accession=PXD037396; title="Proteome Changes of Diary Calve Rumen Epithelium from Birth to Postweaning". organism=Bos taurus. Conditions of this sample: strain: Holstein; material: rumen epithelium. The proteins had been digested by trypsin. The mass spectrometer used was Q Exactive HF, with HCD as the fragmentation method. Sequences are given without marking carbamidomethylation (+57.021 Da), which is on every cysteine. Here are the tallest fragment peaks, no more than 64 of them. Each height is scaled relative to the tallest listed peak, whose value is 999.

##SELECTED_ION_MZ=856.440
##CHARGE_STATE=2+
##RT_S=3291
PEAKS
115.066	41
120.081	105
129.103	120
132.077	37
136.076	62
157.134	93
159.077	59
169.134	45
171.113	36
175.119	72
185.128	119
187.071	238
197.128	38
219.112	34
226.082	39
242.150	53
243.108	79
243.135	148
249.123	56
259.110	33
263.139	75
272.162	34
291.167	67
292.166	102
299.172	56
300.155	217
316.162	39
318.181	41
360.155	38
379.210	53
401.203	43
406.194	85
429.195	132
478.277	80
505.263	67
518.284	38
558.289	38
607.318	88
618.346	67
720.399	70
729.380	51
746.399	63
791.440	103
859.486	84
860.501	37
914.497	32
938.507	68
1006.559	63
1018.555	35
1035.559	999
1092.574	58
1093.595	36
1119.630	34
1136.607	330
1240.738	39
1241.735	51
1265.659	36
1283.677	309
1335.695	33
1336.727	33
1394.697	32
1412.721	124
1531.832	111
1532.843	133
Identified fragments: 175.119 y1 +R, 379.210 y3 +GF, 478.277 y4 +V, 607.318 y5 +E, 720.399 y6 +I, 791.440 y7 +A, 938.507 y8 +F, 1035.559 y9 +P, 518.284 y9^2+, 1136.607 y10 +T, 1283.677 y11 +F, 1412.721 y12 +E, 187.071 b2 +DA, 300.155 b3 +L, 429.195 b4 +E, 1265.659 y11-H2O, 1394.697 y12-H2O, 159.077 a2, 272.162 a3, 401.203 a4, 219.112 FA internal, 243.135 LE internal, 249.123 FT internal, 558.289 PFAIE internal, 120.081 F immonium
Top hit: DALEFTPFAIEVGFR
Match probability: 99%
Modified residues: none
Formula: C81H118N18O23
Calculated monoisotopic mass: 1710.8617 Da
Matched intensity: 60%
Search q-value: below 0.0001
Precursor neutral mass: 1710.865 Da
Order taken from the database: D1-A2, G13-F14
Looks chimeric with: LANQFAVYKPVTDLFLQLVDSGK (3+), giving 185.128 b2, 291.167 y3, 299.172 b3, 406.194 y4, 505.263 y5, 618.346 y6, 746.399 y7, 859.486 y8, 1006.559 y9, 1531.832 y14